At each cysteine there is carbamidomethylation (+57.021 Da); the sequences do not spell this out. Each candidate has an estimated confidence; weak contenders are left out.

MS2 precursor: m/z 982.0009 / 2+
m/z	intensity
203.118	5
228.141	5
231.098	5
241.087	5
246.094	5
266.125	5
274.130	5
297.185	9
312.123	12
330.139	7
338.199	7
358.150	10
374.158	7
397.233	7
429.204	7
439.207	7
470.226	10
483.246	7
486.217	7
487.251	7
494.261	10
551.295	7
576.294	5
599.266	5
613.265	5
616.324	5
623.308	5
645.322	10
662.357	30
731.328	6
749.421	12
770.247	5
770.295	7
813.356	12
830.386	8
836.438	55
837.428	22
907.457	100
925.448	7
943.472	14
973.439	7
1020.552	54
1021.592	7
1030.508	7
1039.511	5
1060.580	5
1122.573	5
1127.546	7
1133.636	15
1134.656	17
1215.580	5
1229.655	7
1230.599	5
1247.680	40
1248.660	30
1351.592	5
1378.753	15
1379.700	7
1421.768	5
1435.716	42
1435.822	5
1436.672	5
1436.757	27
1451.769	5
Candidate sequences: {"VVEEAGMNLIASSPAGVYR": "90%"}
Molecular formula: C85H139N23O28S | Calculated monoisotopic mass: 1961.9881 Da | Precursor mass error: -0.4 ppm | Bonds covered: 7 of 18 | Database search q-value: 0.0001 | Protein: VWFA domain-containing protein (LOC110501989, A0A8C7W8L1) | Protein positions: 230-248 | Precursor neutral mass: 1961.987 Da
Peak identities:
| m/z | ion |
|---|---|
| 246.094 | internal MN |
| 662.357 | y6+ |
| 813.356 | b8-NH3+ |
| 830.386 | b8+ |
| 836.438 | y8+ |
| 907.457 | y9+ |
| 925.448 | b9-H2O+ |
| 943.472 | b9+ |
| 1020.552 | y10+ |
| 1039.511 | b10-NH3+ |
| 1133.636 | y11+ |
| 1229.655 | y12-H2O+ |
| 1247.680 | y12+ |
| 1435.716 | y14+ |

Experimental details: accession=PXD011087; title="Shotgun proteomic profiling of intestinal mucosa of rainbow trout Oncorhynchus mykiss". The sample material stems from Oncorhynchus mykiss. Protease: trypsin. The instrument in this experiment was TripleTOF 5600.